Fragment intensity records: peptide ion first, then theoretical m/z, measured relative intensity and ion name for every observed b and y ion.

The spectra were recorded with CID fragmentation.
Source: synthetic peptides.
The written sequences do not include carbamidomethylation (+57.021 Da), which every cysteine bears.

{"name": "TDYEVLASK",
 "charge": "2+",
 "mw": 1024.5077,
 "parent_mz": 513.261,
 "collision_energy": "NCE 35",
 "ions": [[147.11, 5, "y1"], [217.08, 271, "b2"], [234.14, 68, "y2"], [259.17, 1, "y5^2+"], [305.18, 140, "y3"], [380.15, 74, "b3"], [405.22, 102, "y7^2+"], [418.27, 164, "y4"], [462.74, 1, "y8^2+"], [509.19, 1, "b4"], [517.33, 31, "y5"], [608.26, 80, "b5"], [646.38, 255, "y6"], [721.34, 89, "b6"], [792.38, 60, "b7"], [809.44, 999, "y7"], [879.41, 18, "b8"], [924.47, 41, "y8"]]}

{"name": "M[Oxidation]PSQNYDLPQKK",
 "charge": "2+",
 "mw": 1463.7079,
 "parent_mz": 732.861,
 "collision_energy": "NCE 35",
 "ions": [[245.10, 56, "b2"], [275.21, 57, "y2"], [332.13, 22, "b3"], [403.27, 23, "y3"], [446.25, 7, "y7^2+"], [460.19, 26, "b4"], [500.32, 854, "y4"], [503.27, 21, "y8^2+"], [567.30, 40, "y9^2+"], [574.23, 53, "b5"], [610.82, 854, "y10^2+"], [613.40, 999, "y5"], [659.34, 189, "y11^2+"], [659.81, 189, "b11^2+"], [737.29, 11, "b6"], [852.32, 602, "b7"], [891.49, 160, "y7"], [965.40, 340, "b8"], [1005.54, 260, "y8"], [1062.46, 10, "b9"], [1133.59, 166, "y9"], [1190.51, 85, "b10"], [1220.63, 155, "y10"], [1317.68, 36, "y11"], [1318.61, 63, "b11"]]}

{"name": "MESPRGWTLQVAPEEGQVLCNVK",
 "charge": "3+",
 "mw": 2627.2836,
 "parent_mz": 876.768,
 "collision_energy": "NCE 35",
 "ions": [[246.18, 3, "y2"], [261.09, 9, "b2"], [348.12, 9, "b3"], [360.22, 27, "y3"], [422.69, 3, "b7^2+"], [445.18, 4, "b4"], [459.25, 9, "y8^2+"], [520.25, 227, "y4"], [529.76, 10, "b9^2+"], [588.29, 10, "y10^2+"], [593.79, 77, "b10^2+"], [601.28, 14, "b5"], [633.34, 212, "y5"], [636.82, 960, "y11^2+"], [643.32, 270, "b11^2+"], [658.30, 7, "b6"], [672.33, 293, "y12^2+"], [678.84, 723, "b12^2+"], [721.87, 50, "y13^2+"], [727.37, 37, "b13^2+"], [732.41, 69, "y6"], [785.90, 70, "y14^2+"], [791.89, 56, "b14^2+"], [842.44, 18, "y15^2+"], [844.38, 62, "b7"], [856.41, 172, "b15^2+"], [860.47, 58, "y7"], [892.96, 16, "y16^2+"], [917.49, 153, "y8"], [945.42, 10, "b8"], [948.95, 102, "b17^2+"], [998.48, 253, "b18^2+"], [1014.51, 14, "y18^2+"], [1046.53, 131, "y9"], [1055.03, 472, "b19^2+"], [1058.51, 77, "b9"], [1092.57, 5, "y19^2+"], [1135.04, 116, "b20^2+"], [1141.09, 20, "y20^2+"], [1175.57, 38, "y10"], [1184.61, 45, "y21^2+"], [1186.57, 76, "b10"], [1192.06, 76, "b21^2+"], [1241.60, 345, "b22^2+"], [1249.13, 14, "y22^2+"], [1272.63, 999, "y11"], [1285.64, 128, "b11"], [1343.66, 155, "y12"], [1356.67, 343, "b12"], [1442.73, 31, "y13"], [1453.73, 1, "b13"], [1570.79, 8, "y14"], [1582.77, 1, "b14"], [1683.87, 1, "y15"], [1711.81, 1, "b15"], [1768.83, 3, "b16"]]}